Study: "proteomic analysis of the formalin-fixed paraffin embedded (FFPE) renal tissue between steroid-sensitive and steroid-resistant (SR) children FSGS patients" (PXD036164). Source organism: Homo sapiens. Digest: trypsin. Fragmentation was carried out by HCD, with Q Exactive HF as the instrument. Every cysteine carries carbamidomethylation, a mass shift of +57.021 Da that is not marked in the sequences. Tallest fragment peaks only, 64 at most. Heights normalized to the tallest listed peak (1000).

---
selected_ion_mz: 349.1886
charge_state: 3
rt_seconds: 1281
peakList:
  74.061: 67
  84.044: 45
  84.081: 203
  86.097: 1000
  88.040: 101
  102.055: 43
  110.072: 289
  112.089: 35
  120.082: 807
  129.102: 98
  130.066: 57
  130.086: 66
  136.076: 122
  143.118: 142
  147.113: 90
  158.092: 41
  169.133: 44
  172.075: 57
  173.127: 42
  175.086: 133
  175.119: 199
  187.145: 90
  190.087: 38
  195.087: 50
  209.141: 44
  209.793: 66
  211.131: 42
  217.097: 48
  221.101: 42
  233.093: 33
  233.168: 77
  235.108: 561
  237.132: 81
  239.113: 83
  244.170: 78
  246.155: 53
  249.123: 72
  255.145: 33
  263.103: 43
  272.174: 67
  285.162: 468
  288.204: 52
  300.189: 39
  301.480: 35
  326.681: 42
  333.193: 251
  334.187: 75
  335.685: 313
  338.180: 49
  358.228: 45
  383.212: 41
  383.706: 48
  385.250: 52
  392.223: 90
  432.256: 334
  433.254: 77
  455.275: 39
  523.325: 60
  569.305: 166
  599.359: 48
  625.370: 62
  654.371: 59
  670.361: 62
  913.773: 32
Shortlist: {"DFLTHVSAR": 0.99}
PTMs: none | Molecular formula: C46H72N14O14 | Precursor error: +8.3 ppm | Intensity explained: 66% | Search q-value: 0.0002 | Order not fixed by the main ion series: D1-F2
Labelled peaks:
mz,ion
74.06,imm(T)
86.10,imm(L/I)
88.04,a1
110.07,imm(H)
120.08,imm(F)
158.09,y1-NH3
175.12,y1
209.14,internal HV-CO
235.11,a2
237.13,internal HV
239.11,internal TH
246.16,y2
263.10,b2
285.16,y5++
326.68,y6-H2O++
333.19,y3
335.69,y6++
338.18,internal THV
383.71,y7-NH3++
392.22,y7++
432.26,y4
569.31,y5
670.36,y6